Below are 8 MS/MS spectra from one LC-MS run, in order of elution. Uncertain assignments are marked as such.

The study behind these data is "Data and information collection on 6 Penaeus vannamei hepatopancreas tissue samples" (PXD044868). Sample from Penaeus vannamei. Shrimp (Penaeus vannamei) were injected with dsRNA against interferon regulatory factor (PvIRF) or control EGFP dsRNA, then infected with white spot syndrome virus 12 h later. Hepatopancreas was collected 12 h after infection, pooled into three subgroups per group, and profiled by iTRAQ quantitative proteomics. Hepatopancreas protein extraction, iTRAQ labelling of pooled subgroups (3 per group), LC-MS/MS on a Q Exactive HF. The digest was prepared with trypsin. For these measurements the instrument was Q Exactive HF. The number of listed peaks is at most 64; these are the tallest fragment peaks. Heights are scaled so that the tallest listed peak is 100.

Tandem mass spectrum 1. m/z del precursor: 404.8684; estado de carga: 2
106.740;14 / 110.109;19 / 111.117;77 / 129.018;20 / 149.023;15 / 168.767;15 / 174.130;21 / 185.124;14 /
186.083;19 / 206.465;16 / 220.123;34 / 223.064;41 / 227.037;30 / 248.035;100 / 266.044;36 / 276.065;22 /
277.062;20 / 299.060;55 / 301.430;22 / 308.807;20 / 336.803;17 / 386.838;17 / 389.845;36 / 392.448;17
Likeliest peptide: no reliable match

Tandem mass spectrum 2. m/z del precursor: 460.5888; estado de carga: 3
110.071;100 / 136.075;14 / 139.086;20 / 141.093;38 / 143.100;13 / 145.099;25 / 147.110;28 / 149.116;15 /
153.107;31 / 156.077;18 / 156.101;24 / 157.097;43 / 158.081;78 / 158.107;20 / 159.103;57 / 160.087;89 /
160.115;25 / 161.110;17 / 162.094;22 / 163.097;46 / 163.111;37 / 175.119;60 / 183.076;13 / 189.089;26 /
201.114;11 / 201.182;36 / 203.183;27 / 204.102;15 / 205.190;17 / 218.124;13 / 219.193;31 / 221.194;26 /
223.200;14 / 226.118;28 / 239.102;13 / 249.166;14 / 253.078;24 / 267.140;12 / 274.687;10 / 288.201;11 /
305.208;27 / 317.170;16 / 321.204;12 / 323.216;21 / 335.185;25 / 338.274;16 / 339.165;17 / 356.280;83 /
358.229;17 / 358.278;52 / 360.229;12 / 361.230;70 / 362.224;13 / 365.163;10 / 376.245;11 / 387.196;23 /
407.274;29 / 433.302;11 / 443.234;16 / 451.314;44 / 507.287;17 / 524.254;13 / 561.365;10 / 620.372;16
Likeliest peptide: (itraq8)-MALVHHPDR
Match probability: 40%
Close rivals: -
Marked peaks:
Imm-H	110.071
y1	175.119
y3	387.196
b2	507.287
y4	524.254
b3	620.372

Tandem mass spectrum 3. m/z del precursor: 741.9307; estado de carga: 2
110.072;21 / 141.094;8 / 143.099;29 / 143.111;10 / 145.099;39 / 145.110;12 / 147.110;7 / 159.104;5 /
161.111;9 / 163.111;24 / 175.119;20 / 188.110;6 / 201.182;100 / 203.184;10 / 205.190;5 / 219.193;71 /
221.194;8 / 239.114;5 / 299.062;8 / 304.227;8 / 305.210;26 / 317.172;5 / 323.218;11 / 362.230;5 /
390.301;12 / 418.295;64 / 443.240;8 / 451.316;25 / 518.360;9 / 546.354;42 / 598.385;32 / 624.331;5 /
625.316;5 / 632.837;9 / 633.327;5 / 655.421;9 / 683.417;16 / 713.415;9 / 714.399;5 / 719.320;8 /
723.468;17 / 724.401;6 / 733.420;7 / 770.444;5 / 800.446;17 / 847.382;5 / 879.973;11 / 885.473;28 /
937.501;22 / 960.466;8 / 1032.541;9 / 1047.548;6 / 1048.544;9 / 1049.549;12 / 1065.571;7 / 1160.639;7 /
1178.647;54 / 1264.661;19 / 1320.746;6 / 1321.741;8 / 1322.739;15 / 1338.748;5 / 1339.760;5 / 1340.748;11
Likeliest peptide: (itraq8)-IHSAGDFK(itraq8)
Match probability: 60%
Close rivals: -
Marked peaks:
Imm-H	110.072
whole tag	305.210
a1	390.301
b1	418.295
b6 2+	443.240
y1	451.316
y2	598.385
b4	713.415
parent-NH3 2+	733.420
b5	770.444
b6	885.473
b7	1032.541
y7-H2O	1047.548
y7-NH3	1048.544
y7-NH3 isotope	1049.549
y7	1065.571

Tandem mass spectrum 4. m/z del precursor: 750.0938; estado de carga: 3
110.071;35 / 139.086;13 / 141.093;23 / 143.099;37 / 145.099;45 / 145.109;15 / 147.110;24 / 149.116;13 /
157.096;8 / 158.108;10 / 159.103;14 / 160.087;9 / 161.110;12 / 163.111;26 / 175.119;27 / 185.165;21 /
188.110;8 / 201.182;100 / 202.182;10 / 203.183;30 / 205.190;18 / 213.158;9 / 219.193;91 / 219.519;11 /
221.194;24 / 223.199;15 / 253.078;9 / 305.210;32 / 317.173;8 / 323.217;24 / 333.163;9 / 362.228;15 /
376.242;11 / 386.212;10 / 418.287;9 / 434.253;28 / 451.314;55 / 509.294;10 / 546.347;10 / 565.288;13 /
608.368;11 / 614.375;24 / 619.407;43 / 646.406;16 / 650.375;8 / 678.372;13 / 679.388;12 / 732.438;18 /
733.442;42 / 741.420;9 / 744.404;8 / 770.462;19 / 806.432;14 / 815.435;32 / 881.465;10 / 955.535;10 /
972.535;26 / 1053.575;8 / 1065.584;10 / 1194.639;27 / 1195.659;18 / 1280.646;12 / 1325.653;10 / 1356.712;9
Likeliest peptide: (itraq8)-GFVASDSK(itraq8)NDPAK(itraq8)
Match probability: 60%
Close rivals: -
Marked peaks:
whole tag	305.210
b1	362.228
y1	451.314
b2	509.294
b3	608.368
y3	619.407
parent-NH3 3+	744.404
b10-H2O 2+	806.432
b10 2+	815.435
b6	881.465

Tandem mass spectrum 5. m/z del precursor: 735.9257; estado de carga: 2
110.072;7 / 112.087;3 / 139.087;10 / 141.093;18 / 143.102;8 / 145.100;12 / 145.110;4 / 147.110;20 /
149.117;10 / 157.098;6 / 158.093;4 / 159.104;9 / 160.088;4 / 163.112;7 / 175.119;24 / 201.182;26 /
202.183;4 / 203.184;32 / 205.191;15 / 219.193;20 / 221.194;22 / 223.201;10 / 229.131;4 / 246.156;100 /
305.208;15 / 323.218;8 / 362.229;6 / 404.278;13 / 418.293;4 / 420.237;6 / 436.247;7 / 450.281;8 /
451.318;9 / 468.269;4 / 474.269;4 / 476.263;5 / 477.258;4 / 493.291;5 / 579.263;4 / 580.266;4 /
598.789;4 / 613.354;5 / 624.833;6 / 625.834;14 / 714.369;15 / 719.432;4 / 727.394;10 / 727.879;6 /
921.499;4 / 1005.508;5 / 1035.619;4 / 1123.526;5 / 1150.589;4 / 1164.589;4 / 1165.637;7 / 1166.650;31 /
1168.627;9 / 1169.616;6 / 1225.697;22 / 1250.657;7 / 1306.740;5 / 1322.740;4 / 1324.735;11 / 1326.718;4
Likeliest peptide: (itraq8)-MK(itraq8)ELDAR
Match probability: 45%
Close rivals: -
Marked peaks:
Imm-R-NH3	112.087
y1-NH3	158.093
y1	175.119
y2-NH3	229.131
y2	246.156
b1	436.247
y4	474.269
b5 2+	613.354
y6	1035.619
b5	1225.697

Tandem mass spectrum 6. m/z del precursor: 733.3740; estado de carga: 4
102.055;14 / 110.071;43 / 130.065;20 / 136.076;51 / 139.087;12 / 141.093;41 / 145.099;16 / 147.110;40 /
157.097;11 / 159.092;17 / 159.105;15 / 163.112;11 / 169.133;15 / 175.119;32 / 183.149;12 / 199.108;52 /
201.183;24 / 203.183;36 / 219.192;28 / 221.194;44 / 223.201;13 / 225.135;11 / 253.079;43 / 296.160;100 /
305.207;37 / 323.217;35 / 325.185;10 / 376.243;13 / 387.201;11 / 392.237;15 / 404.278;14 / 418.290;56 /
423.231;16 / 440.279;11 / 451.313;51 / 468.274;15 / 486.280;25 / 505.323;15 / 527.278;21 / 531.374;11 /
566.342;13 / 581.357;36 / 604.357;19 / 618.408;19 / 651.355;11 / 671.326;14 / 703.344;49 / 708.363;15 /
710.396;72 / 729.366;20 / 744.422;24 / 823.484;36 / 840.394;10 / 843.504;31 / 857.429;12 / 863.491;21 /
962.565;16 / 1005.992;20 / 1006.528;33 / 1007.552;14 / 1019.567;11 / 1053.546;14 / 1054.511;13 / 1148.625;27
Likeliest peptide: unassigned

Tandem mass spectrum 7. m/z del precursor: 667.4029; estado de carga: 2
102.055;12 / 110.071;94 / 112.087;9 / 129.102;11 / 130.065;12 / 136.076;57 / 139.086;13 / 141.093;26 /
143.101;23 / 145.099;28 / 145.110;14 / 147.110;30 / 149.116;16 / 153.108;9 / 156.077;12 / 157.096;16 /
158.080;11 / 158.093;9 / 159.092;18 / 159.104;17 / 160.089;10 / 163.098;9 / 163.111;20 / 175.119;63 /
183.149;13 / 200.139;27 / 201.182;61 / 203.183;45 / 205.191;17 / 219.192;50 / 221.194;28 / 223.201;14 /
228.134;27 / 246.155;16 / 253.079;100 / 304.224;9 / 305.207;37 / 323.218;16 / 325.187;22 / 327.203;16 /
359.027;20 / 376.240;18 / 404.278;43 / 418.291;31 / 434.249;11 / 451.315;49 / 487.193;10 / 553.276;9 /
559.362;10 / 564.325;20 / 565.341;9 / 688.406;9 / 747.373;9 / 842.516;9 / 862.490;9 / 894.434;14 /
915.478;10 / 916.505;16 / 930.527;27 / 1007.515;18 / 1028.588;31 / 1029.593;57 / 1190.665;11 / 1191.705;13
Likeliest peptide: (itraq8)-VLEESLLAR
Match probability: 80%
Close rivals: -
Marked peaks:
Imm-E	102.055
Imm-R-NH3	112.087
y1-NH3	158.093
y1	175.119
y2	246.155
b1	404.278
y5	559.362
y6	688.406
b5	862.490
y8	930.527

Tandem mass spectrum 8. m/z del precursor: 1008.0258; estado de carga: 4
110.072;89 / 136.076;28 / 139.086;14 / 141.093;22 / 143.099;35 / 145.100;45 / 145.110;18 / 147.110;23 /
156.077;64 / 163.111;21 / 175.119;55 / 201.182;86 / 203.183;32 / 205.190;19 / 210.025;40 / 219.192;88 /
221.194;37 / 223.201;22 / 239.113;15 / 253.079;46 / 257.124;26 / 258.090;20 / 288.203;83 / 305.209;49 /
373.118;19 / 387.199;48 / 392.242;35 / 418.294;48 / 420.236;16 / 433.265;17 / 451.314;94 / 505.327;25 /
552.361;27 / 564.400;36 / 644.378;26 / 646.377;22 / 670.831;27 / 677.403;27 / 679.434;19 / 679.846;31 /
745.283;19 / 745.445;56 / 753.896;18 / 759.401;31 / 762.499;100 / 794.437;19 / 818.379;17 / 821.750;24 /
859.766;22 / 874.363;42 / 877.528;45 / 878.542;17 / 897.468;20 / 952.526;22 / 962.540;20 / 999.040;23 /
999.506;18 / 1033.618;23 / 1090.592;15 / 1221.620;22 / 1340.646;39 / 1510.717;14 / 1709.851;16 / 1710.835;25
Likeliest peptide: (itraq8)-IC(cam)VLGDQMHIDEAK(itraq8)ENNIPC(cam)MSADDLK(itraq8)
Match probability: 90%
Close rivals: -
Marked peaks:
Imm-H	110.072
b1	418.294
y1	451.314
y2	564.400
y9 2+	670.831
b3	677.403
y3	679.434
b9 2+	679.846
y6	952.526
b6	962.540
b7	1090.592
b8	1221.620
y9	1340.646